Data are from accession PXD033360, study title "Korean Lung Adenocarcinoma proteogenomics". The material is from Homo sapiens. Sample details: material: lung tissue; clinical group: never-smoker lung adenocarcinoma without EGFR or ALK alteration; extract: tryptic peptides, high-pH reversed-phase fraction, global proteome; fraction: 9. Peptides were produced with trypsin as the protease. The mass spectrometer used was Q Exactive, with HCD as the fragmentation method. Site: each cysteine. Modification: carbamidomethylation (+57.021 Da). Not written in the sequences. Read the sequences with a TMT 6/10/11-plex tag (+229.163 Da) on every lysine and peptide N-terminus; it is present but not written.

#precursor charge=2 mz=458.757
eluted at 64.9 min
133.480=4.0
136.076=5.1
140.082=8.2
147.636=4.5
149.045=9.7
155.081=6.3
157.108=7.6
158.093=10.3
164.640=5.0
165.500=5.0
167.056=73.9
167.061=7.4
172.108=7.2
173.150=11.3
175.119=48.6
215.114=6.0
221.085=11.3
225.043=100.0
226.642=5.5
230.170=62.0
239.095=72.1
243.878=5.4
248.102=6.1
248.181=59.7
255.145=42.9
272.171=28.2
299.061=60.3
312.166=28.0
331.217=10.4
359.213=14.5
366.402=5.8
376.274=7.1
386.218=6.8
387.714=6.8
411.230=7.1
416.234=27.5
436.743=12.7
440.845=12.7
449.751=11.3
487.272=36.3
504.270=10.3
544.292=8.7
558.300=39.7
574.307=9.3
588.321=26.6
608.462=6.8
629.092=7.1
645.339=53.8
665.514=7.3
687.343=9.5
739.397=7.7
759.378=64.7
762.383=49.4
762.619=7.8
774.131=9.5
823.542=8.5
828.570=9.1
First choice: EGATGPR, probability 98%
Chemical formula: C35[13C]4H66N11[15N]O13 | Bond coverage: 6 of 6 | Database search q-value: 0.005 | Protein: Caskin-2 (CASKIN2, Q8WXE0) | Protein positions: 897-903
Annotation:
157.11,y1-H2O
158.09,y1-NH3
175.12,y1
230.17,whole tag
255.15,y2-NH3
272.17,y2
312.17,y3-NH3
331.22,a1
359.21,b1
416.23,b2
449.75,p-H2O 2+
487.27,b3
558.30,y6
588.32,b4
645.34,b5